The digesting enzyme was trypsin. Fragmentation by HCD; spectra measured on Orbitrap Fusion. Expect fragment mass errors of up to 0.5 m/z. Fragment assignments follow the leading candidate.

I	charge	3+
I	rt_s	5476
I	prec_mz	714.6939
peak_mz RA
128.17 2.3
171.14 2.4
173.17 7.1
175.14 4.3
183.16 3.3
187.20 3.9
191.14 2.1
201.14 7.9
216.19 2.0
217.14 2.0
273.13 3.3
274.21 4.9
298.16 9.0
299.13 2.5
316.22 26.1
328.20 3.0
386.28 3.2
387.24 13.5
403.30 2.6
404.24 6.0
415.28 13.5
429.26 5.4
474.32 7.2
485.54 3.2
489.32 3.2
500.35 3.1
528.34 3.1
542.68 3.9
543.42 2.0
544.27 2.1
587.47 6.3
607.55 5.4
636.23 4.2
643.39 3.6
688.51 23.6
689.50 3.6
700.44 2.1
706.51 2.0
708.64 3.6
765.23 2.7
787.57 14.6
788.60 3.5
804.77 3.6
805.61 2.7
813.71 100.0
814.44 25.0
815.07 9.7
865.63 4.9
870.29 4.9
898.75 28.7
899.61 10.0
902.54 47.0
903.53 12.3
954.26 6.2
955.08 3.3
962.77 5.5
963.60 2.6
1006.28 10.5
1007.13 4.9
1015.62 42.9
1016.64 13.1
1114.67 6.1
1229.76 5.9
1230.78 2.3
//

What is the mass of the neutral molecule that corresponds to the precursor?
It is 2141.060 Da, since (m/z − 1.00728) × 3 gives that value.

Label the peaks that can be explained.
y1 +R = 175.14; y5 = 700.44; y7^2 +RL = 485.54; y9^2 +ED = 607.55; y11^2 +SD = 708.64; y12^2 +L = 765.23; y14^2 +IP = 870.29; y15^2 +G = 898.75; y16^2 +Q = 962.77; y17^2 +S = 1006.28; b4 = 404.24; b8 = 814.44; b11^2 +DED = 587.47; b2-18 = 201.14; b4-18 = 386.28; b4-17 = 387.24; b5-17 = 500.35; a2 = 191.14; y13^2 or y6 = 813.71

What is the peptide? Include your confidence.
  MSQGIPLSDEDRLPWLER: 0.99

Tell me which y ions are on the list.
y1, y5, y7, y9, y11, y12, y14, y15, y16 and y17.

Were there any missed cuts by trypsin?
The number of missed sites is 1: after R12.

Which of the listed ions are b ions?
b4, b8 and b11.

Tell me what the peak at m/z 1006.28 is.
The ion observed at m/z 1006.28 is y17^2. It represents the last 17 residues (SQGIPLSDEDRLPWLER), charge 2+.